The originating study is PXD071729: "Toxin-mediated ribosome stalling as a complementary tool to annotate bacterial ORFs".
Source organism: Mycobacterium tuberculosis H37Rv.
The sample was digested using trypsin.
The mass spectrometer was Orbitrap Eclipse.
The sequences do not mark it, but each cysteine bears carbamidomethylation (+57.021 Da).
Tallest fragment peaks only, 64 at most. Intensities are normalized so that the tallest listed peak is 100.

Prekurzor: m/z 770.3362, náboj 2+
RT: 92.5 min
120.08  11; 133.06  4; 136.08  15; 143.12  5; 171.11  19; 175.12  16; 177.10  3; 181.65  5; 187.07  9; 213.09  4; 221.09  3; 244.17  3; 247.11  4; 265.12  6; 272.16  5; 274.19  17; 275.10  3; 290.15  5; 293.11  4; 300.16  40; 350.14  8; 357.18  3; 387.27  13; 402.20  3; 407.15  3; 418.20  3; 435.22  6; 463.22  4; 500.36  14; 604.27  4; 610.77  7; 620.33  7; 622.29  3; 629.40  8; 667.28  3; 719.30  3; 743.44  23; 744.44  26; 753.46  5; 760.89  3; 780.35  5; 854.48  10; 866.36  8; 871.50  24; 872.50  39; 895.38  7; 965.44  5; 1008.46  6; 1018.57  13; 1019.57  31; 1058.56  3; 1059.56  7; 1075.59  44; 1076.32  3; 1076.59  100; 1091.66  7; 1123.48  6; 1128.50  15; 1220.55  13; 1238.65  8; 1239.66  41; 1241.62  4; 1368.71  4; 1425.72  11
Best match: TSMPDIDIDFDDR, highly likely
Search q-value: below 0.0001 | Species: Mycobacterium tuberculosis | Observed mass: 1538.658 Da | Stretches of unproven order: T1-M3, I8-D11
Assigned peaks: [(120.08, "F immonium"), (175.12, "y1"), (290.15, "y2"), (610.77, "y10++"), (667.28, "y11-H2O++"), (780.35, "y6"), (895.38, "y7"), (1008.46, "y8"), (1123.48, "y9"), (1220.55, "y10")]
Looks chimeric with: GELIYVFDGDEAGR (2+), giving b2 187.07, b3 300.16, y6 604.27, y7 719.30, y8 866.36, y9 965.44, y10 1128.50